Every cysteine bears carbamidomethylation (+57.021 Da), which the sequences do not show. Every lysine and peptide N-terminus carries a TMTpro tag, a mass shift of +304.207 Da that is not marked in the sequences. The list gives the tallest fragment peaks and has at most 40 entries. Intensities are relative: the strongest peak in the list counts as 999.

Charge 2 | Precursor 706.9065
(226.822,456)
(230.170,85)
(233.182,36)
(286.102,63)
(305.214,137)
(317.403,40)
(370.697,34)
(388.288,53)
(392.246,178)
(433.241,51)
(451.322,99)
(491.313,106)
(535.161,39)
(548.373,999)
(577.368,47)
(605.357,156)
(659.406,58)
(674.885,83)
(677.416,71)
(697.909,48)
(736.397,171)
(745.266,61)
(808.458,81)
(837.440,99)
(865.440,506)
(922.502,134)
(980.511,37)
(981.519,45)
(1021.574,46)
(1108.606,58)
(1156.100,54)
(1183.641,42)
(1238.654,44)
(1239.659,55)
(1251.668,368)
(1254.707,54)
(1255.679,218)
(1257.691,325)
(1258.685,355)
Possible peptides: {"SVNMEPK": 0.99}
Calculated mass: 1411.7990 Da
Bond coverage: 6 of 6
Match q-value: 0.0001
Precursor neutral mass: 1411.798 Da
Peak assignments:
- 548.373: y2
- 865.440: b5
- 392.246: b1
- 736.397: b4
- 605.357: b3
- 305.214: whole tag
- 922.502: y5
- 491.313: b2
- 451.322: y1
- 808.458: y4
- 677.416: y3
- 659.406: y3-H2O
- 697.909: precursor-H2O++
- 577.368: a3
- 1021.574: y6

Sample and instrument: The digestion used trypsin. For these measurements the instrument was Orbitrap Fusion Lumos.